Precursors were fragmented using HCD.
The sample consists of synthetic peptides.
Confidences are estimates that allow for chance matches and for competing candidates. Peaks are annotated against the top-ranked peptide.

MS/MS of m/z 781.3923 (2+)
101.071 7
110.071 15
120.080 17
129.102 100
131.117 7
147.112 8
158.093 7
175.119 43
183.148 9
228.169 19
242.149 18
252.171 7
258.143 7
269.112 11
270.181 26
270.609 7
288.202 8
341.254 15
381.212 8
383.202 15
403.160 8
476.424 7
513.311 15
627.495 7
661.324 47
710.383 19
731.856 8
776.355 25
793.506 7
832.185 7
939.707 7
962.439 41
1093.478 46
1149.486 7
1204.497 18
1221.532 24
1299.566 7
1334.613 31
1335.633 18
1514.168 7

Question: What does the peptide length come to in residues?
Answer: 13 residues long.

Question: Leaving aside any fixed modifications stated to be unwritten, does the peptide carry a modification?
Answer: No, none to report.

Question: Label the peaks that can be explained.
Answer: y1 +R = 175.12 | y6 = 661.32 | y7 +D = 776.36 | y8 +W = 962.44 | y9 +M = 1093.48 | y10 +Q = 1221.53 | y11 +L = 1334.61 | y12^2 +K = 731.86 | b2 +VK = 228.17 | b3 +L = 341.25 | y1-NH3 = 158.09 | y10-NH3 = 1204.50 | internal LQ = 242.15 | internal WDT = 403.16 | Imm-Q = 101.07

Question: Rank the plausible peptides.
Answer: VKLQMWDTAGQER - confident

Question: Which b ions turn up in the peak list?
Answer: b2 and b3.